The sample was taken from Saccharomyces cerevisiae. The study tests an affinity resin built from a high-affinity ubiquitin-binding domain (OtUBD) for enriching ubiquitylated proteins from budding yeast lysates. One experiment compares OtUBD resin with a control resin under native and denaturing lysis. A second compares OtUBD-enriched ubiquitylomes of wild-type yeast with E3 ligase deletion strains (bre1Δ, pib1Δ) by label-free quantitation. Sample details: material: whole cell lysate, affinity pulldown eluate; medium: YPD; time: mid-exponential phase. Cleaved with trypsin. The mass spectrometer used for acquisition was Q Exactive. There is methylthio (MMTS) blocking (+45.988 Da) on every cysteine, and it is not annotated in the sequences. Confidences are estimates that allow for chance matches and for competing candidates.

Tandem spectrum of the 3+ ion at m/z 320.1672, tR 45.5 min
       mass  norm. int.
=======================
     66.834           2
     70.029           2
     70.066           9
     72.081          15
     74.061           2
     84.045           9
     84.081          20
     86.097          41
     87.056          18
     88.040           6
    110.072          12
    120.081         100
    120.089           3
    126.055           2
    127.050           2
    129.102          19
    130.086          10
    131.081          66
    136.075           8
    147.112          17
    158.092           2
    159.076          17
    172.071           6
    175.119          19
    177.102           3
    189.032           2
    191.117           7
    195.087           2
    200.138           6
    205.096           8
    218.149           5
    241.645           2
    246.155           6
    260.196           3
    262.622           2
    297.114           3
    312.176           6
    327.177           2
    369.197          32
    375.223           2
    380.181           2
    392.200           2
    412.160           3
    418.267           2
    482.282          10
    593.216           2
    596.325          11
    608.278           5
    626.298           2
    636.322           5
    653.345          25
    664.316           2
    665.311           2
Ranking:
1) SAFGNIGHR, 99%
Formula: C41H63N15O12
Theoretical neutral mass: 957.4781 Da
Explained intensity: 68%
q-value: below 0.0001
From protein: Suppressor of yeast profilin deletion (SYP1, P25623)
Measured neutral mass: 957.480 Da
Ion assignments: 175.119 y1, 312.176 y2, 369.197 y3, 482.282 y4, 241.645 y4(2+), 596.325 y5, 653.345 y6, 327.177 y6(2+), 159.076 b2, 158.092 y1-NH3, 636.322 y6-NH3, 392.200 y7-NH3(2+), 131.081 a2, 172.071 internal GN, 177.102 internal FG-CO, 195.087 internal GH, 205.096 internal FG, 86.097 imm(L/I), 87.056 imm(N), 110.072 imm(H), 120.081 imm(F)